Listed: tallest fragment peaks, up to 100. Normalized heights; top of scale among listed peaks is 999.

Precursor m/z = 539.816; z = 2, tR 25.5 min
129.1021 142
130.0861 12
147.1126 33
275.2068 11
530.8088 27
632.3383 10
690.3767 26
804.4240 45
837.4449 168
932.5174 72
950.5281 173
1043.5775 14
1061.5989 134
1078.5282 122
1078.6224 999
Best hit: KLFNETAKK
Certainty: high, 99%
Alternatives: none in contention
Mods: none
Elemental formula: C49H83N13O14
Share of listed intensity explained: 86%
Organism: Homo sapiens
Precursor neutral mass: 1077.617 Da
What each peak is:
| m/z | ion |
|---|---|
| 129.1021 | y1-18 |
| 130.0861 | y1-17 |
| 147.1126 | y1 |
| 275.2068 | y2 |
| 530.8088 | precursor-18^2+ |
| 632.3383 | b5 |
| 690.3767 | y6 |
| 804.4240 | b7 |
| 837.4449 | y7 |
| 932.5174 | b8 |
| 950.5281 | y8 |
| 1078.6224 | precursor |

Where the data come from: Sample organism: Homo sapiens. Peptides analyzed as is, no protease digest. The data come from Orbitrap Fusion Lumos.